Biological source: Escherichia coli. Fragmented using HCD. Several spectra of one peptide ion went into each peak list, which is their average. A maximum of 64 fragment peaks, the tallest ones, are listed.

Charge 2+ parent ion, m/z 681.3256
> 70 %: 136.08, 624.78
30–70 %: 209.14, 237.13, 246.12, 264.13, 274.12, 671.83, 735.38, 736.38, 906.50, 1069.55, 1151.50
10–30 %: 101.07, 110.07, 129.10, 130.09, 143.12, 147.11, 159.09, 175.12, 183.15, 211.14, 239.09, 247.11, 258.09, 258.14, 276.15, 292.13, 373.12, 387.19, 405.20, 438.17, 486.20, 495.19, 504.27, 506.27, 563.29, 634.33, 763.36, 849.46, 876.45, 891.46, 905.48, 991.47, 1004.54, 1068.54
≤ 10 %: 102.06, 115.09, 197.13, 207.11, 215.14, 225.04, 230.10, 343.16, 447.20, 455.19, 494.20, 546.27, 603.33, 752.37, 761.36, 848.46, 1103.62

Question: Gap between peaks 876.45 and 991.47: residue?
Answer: The spacing comes out at 115.02. That corresponds to aspartate (D), residue mass 115.03.

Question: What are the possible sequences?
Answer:
#1 LPC[Carbamidomethyl]DIC[Carbamidomethyl]VVEEK - 99%

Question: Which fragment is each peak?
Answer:
  147.11 y_1
  276.15 y_2
  405.20 y_3
  504.27 y_4
  603.33 y_5
  763.36 y_6
  876.45 y_7
  991.47 y_8
  1151.50 y_9
  624.78 y_10 2+
  211.14 b_2
  486.20 b_4
  129.10 y_1-H2O
  130.09 y_1-NH3
  258.14 y_2-H2O
  387.19 y_3-H2O
  183.15 a_2
  373.12 internal-PC[Carbamidomethyl]D
  102.06 imm(E)